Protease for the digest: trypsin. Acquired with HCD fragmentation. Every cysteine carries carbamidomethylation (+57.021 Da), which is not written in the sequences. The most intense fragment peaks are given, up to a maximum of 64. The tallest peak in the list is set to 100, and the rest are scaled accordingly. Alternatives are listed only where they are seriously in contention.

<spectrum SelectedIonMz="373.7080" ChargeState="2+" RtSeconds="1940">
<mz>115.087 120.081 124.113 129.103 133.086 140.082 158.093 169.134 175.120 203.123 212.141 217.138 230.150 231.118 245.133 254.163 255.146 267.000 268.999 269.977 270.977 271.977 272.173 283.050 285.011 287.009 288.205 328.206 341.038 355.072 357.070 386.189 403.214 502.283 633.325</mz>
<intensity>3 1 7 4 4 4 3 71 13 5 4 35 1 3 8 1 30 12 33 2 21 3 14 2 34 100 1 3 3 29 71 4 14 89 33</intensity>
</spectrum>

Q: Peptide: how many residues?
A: It contains 6 residues.

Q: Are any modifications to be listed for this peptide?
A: No, there is none to report.

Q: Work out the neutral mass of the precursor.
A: Neutral mass: 745.401 Da; formula: (m/z − 1.00728) × 2.

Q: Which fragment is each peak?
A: 175.120 (y1), 272.173 (y2), 403.214 (y3), 502.283 (y4), 633.325 (y5), 245.133 (b2), 158.093 (y1-NH3), 254.163 (y2-H2O), 255.146 (y2-NH3), 386.189 (y3-NH3), 217.138 (a2)

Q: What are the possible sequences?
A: IMVMPR (99%)

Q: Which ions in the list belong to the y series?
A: y1, y2, y3, y4 and y5.